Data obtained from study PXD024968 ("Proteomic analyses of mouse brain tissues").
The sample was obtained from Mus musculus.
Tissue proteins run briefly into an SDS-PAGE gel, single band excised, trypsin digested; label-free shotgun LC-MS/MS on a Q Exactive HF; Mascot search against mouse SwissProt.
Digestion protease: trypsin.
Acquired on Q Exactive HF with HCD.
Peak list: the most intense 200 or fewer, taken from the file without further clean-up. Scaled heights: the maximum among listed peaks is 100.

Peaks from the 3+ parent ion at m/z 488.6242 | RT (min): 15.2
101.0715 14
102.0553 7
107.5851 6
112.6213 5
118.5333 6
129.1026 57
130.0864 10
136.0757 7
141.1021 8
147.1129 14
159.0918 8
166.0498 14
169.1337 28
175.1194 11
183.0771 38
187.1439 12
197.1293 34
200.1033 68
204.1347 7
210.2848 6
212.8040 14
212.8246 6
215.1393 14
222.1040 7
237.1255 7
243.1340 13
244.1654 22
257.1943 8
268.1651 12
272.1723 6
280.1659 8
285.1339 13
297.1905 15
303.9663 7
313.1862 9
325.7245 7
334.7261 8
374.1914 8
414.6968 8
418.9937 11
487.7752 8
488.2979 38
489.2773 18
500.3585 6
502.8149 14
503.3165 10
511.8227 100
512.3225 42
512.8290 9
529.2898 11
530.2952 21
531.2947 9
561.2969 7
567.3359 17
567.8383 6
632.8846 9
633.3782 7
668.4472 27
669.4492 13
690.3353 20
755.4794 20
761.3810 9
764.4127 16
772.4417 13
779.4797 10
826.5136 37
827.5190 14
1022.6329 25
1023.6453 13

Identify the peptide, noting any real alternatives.
AQLEPVASPAKKPK
Probability: 99%
Next best: n/a

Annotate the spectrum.
101.0715 immonium Q, 102.0553 immonium E, 129.1026 y1-H2O, 130.0864 y1-NH3, 147.1129 y1, 169.1337 internal PV-CO, 183.0771 b2-NH3, 197.1293 internal PV, 200.1033 b2, 215.1393 internal LE-CO, 243.1340 internal LE, 244.1654 y2, 268.1651 internal PVA, 297.1905 internal PAK, 313.1862 b3, 334.7261 y6 2+, 500.3585 y4, 502.8149 y10-H2O 2+, 503.3165 y10-H2O 2+ isotope, 511.8227 y10 2+, 512.3225 y10 2+ isotope, 512.8290 y10 2+ 2nd isotope, 567.3359 y11-H2O 2+, 567.8383 y11-H2O 2+ isotope, 632.8846 y12 2+, 668.4472 y6, 669.4492 y6 isotope, 755.4794 y7, 826.5136 y8, 827.5190 y8 isotope, 1022.6329 y10, 1023.6453 y10 isotope